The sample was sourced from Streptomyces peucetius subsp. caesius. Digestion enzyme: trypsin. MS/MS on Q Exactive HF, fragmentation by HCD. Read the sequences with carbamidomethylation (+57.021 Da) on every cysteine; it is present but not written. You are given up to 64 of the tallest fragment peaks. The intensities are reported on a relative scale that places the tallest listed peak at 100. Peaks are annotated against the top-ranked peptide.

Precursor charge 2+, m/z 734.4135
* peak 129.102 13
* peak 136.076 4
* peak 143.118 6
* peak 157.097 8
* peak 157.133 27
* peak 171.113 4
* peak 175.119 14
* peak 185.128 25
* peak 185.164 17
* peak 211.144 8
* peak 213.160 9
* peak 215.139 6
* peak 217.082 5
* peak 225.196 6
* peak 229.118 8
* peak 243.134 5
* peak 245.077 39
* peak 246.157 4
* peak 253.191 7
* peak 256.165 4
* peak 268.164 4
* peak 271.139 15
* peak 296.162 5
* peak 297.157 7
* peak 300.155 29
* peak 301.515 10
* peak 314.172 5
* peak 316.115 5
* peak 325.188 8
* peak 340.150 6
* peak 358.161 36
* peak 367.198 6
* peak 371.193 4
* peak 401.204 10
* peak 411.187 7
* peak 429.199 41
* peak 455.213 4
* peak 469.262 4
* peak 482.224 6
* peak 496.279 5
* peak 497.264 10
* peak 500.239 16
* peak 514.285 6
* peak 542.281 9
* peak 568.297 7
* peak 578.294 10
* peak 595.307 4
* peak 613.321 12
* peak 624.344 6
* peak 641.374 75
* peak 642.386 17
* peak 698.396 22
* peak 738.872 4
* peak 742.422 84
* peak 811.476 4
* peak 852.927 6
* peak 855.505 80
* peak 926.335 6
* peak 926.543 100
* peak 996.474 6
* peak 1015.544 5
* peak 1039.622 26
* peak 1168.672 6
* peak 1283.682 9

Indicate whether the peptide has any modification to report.
No modification to report.

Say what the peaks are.
y1 (175.119) | y2 (246.157) | y6 (641.374) | y7 (742.422) | y8 (855.505) | y9 (926.543) | y10 (1039.622) | y11 (1168.672) | y12 (1283.682) | b2 (185.128) | b3 (300.155) | b4 (429.199) | b5 (542.281) | b6 (613.321) | y6-NH3 (624.344) | b4-H2O (411.187) | b6-H2O (595.307) | a2 (157.133) | a4 (401.204) | a5 (514.285) | internal VA-CO (143.118) | internal VA (171.113) | internal IT (215.139) | internal DE-CO (217.082) | internal LD (229.118) | internal EL (243.134) | internal DE (245.077) | internal ELA-H2O (296.162) | internal PAQ (297.157) | internal ELA (314.172) | internal LDE-H2O (340.150) | internal LDE (358.161)

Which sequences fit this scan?
ALDELAITPAQVAR (prob. 0.99)